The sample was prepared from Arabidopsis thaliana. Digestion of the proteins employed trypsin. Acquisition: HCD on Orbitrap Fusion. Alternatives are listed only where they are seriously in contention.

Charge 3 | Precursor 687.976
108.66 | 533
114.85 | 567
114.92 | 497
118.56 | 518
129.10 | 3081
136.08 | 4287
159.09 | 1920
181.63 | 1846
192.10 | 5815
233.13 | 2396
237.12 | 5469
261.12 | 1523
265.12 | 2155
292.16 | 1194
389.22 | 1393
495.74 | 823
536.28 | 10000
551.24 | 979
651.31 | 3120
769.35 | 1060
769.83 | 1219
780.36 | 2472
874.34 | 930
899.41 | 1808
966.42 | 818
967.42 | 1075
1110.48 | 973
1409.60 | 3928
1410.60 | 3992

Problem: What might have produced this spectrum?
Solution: YTPYKPSDGSWEDPTYR
ID confidence: 99%

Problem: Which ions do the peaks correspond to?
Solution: [(136.08, "immonium Y"), (159.09, "immonium W"), (233.13, "internal-PY-CO"), (237.12, "a2"), (261.12, "internal-PY"), (265.12, "b2"), (292.16, "internal-YK"), (389.22, "internal-PYK"), (536.28, "y4"), (651.31, "y5"), (769.35, "y13 2+"), (780.36, "y6"), (899.41, "y15 2+"), (966.42, "y7"), (1110.48, "y9"), (1409.60, "y12"), (1410.60, "y12 M+1")]

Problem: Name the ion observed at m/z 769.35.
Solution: The peak at m/z 769.35 belongs to y13 2+, i.e. the last 13 residues (KPSDGSWEDPTYR), charge 2+.

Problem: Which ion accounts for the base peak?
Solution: At m/z 536.28: y4, corresponding to the last 4 residues (PTYR), charge 1+.

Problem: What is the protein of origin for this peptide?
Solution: Pyridine nucleotide-disulfide oxidoreductase domain-containing protein 2 (AT9943_LOCUS21735, A0A7G2FJC2), residues 712 to 728; number of other genes with the same peptide: 4.

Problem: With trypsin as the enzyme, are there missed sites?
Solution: Missed cleavages: none.